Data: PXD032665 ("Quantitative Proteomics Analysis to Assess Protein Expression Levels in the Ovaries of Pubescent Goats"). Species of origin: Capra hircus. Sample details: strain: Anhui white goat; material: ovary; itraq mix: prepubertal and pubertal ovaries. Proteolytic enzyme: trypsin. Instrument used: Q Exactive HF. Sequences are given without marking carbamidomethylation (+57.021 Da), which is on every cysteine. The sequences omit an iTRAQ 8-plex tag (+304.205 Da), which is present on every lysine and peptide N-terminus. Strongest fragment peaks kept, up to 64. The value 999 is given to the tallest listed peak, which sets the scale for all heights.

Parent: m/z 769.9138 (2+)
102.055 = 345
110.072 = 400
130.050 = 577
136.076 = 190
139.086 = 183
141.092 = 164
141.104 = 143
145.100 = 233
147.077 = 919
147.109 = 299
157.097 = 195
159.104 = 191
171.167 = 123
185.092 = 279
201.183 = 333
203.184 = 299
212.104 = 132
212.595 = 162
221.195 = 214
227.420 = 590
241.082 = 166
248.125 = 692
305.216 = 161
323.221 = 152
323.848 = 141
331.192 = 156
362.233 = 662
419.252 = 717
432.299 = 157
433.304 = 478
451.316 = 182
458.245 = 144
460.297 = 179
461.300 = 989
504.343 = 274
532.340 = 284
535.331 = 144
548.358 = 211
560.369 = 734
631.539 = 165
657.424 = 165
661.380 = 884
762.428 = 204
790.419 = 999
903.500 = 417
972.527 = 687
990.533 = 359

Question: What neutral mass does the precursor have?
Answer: The expression (m/z − 1.00728) × 2 evaluates to 1537.813 Da.

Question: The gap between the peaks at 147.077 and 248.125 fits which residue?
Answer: That is a gap of 101.048, so it matches threonine (T) (residue mass 101.048).

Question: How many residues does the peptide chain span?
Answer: Its length is 11 residues.

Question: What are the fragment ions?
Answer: 147.077 -> y1; 248.125 -> y2; 419.252 -> b1; 532.340 -> b2; 661.380 -> b3; 790.419 -> b4; 903.500 -> b5; 990.533 -> b6; 130.050 -> y1-NH3; 972.527 -> b6-H2O; 504.343 -> a2; 762.428 -> a4; 102.055 -> Imm-E

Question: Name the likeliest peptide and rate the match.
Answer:
* NLEELSLSTTQ (firm)

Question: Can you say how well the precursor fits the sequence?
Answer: Error -0.8 ppm vs. calculated m/z 769.9144.

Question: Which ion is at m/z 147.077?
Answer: The peak at m/z 147.077 is the ion y1, which here means the last residue (Q), charge 1+.

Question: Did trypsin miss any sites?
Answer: It has none.

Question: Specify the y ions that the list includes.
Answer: y1 and y2.